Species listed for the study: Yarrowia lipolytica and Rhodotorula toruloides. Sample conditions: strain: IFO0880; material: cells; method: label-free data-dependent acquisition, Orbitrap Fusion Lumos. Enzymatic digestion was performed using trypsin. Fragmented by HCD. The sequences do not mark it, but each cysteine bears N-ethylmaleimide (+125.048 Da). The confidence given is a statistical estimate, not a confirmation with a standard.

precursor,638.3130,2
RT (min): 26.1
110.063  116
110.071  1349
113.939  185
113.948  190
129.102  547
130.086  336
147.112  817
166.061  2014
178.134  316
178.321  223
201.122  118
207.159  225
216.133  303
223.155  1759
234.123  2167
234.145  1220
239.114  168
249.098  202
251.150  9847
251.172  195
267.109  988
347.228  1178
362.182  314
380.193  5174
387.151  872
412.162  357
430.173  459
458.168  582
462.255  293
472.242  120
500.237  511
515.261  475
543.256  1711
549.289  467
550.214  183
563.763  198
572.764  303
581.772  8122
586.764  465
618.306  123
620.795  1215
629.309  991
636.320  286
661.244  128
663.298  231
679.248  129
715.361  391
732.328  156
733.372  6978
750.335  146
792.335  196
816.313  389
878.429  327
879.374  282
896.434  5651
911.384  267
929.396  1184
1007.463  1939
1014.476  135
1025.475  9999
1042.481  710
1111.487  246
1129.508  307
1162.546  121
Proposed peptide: LHEYPSSDLSK (very strong, 99%)
Modified residues: none
Precursor error: -2.2 ppm
Backbone bonds with an ion: 10 of 10
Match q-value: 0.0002
Observed mass: 1274.611 Da
Specificity: one end was not made by the enzyme
Order not fixed by the main ion series: none
Annotation:
110.071  Imm-H
129.102  y1-H2O
130.086  y1-NH3
147.112  y1
201.122  int LS
216.133  y2-H2O
223.155  a2
234.145  y2
239.114  int HE-CO
249.098  int HE-H2O
251.150  b2
267.109  int HE
347.228  y3
362.182  b3-H2O
380.193  b3
387.151  int PSSD
412.162  int HEY-H2O
430.173  int HEY
462.255  y4
500.237  int PSSDL
515.261  a4
543.256  b4
549.289  y5
572.764  y10-H2O^2+
581.772  y10^2+
618.306  y6-H2O
629.309  parent-H2O^2+
636.320  y6
715.361  y7-H2O
733.372  y7
878.429  y8-H2O
896.434  y8
911.384  b8-H2O
929.396  b8
1007.463  y9-H2O
1025.475  y9
1042.481  b9
1129.508  b10
1162.546  y10